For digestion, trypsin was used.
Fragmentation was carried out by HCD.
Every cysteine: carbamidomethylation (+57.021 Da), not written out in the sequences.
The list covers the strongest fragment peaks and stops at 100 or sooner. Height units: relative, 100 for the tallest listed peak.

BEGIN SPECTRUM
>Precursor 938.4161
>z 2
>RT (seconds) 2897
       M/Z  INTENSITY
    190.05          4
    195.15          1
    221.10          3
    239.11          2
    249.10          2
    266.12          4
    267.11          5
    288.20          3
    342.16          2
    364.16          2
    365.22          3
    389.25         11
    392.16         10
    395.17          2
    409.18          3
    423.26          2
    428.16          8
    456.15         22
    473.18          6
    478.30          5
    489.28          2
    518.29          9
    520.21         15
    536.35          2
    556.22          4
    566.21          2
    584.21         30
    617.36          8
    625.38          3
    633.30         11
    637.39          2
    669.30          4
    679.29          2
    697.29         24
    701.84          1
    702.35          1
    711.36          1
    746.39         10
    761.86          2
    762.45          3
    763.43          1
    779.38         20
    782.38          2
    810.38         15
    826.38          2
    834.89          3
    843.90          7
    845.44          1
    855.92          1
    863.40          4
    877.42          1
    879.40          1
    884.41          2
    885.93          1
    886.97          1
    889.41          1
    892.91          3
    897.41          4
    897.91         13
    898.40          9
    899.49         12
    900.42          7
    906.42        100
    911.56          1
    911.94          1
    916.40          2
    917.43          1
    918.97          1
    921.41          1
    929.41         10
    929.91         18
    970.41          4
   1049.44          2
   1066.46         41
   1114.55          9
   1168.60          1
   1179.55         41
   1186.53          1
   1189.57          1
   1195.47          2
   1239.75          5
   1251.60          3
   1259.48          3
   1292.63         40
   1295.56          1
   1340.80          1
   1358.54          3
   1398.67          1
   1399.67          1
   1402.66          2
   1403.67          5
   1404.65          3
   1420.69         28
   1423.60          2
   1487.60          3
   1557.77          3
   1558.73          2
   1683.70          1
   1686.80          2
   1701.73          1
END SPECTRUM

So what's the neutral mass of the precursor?
1874.818 Da. Working: subtract the proton mass 1.00728 from the m/z, then multiply by 2.

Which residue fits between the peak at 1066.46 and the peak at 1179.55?
The distance between the peaks is 113.09, which fits the residue mass of leucine or isoleucine (L/I), 113.08.

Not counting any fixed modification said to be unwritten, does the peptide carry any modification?
Yes, list acetylation on the N-terminus and oxidation on M1.

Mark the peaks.
906.42,p-CH4SO²⁺
1179.55,y9
1066.46,y8
1292.63,y10
584.21,b4
1420.69,y11
697.29,b5
456.15,b3
779.38,y12²⁺
929.91,p-NH3²⁺
810.38,b6
520.21,b4-CH4SO
389.25,y3
633.30,b5-CH4SO
929.41,p-H2O²⁺
392.16,b3-CH4SO
518.29,y4
428.16,a3
617.36,y5
843.90,y13²⁺
1403.67,y11-NH3
267.11,int. EH
190.05,b1
266.12,int. HQ
970.41,b7
556.22,a4
669.30,a5
834.89,y13-H2O²⁺
288.20,y2
1358.54,b10
1487.60,b11
1259.48,b9
395.17,int. EHQ
239.11,int. EH-CO
782.38,a6
249.10,int. EH-H2O
1423.60,b11-CH4SO
566.21,b4-H2O
1049.44,y8-NH3
679.29,b5-H2O
889.41,y7-NH3
702.35,y11-H2O²⁺ M+1
1701.73,b13
1683.70,b13-H2O
701.84,y11-H2O²⁺

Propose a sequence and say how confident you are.
(ac)-M(ox)EHQLLCCEVETIR (99%)

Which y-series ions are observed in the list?
y2, y3, y4, y5, y8, y9, y10, y11, y12 and y13.

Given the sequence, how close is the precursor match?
-7.9 ppm, based on a calculated m/z of 938.4235.

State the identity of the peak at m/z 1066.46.
That's y8 at m/z 1066.46, in other words the last 8 residues (CCEVETIR), charge 1+.